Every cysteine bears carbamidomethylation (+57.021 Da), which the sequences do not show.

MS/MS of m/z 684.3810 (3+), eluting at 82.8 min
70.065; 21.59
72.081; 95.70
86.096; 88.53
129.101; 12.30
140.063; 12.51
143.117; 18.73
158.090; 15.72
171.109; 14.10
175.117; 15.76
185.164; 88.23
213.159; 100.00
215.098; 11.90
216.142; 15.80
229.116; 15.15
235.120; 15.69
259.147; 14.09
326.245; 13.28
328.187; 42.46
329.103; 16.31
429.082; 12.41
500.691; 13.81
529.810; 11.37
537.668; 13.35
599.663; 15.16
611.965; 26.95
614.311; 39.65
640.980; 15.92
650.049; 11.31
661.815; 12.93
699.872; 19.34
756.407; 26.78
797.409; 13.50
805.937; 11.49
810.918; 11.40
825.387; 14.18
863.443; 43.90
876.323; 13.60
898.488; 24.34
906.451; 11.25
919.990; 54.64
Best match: LVLDVLK[Carbamyl]PHSPSTVEFAR, 40%
Precursor neutral mass: 2050.121 Da
Marked peaks: imm P at 70.065, imm V at 72.081, imm L/I at 86.096, y(1)-NH3 at 158.090, y(1) at 175.117, a(2) at 185.164, b(2) at 213.159, internal-LD at 229.116, internal-PH at 235.120, b(3) at 326.245, internal-VLD at 328.187, y(11)²⁺ at 614.311, y(12)²⁺ at 699.872, y(13)²⁺ at 756.407, y(14)-NH3²⁺ at 797.409, y(14)²⁺ at 805.937, y(15)²⁺ at 863.443, y(8) at 906.451, y(16)²⁺ at 919.990

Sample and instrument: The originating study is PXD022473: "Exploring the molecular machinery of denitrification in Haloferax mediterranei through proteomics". Material from Haloferax mediterranei ATCC 33500 was analysed. Sample conditions: strain: R-4 (ATCC 33500); material: membrane fraction (detergent micelles); genotype: wild type; treatment: anaerobic with 50 mM nitrate (denitrifying); time: 6 days anaerobic incubation; medium: 20% salt water with 0.5% yeast extract; extract: Triton X-100 solubilised membrane proteins; method: reversed-phase peptide LC, positive ESI QTOF, Auto MS/MS. Peptides were generated by digestion with trypsin. Dissociation method: CID.